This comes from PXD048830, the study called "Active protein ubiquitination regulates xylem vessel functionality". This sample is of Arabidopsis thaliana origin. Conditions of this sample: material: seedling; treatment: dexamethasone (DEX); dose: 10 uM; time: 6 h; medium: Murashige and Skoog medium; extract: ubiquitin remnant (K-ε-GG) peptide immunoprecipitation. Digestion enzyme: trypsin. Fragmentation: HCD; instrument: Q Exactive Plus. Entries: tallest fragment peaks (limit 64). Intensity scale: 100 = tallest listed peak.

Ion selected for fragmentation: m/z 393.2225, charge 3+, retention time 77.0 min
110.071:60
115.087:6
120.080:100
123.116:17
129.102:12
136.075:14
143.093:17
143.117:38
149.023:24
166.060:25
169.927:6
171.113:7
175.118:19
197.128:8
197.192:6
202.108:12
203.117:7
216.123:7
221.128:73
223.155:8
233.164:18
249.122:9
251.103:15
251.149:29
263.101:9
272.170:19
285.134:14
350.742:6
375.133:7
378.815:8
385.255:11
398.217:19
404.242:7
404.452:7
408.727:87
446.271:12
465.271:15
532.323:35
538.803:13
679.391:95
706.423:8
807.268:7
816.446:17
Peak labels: 110.07 (immonium H), 120.08 (immonium F), 175.12 (y1), 221.13 (a2), 223.16 (int(IH-28)), 249.12 (b2), 251.15 (int(IH)), 272.17 (y2), 285.13 (int(HF)), 385.26 (y3), 398.22 (int(FIH)), 408.73 (y6^2), 465.27 (y7^2), 532.32 (y4), 538.80 (y8^2), 679.39 (y5), 816.45 (y6)
Suggested sequence: TFIHFFLPR (99%)
Mods: none
Elemental formula: C60H84N14O11
Calculated monoisotopic mass: 1176.6444 Da
Bonds covered: 8 of 8
From protein: Small ribosomal subunit protein uS3m (RPS3, Q95749)
Position in protein: 69-77
Organism: Arabidopsis thaliana
Residues the ladder does not order: none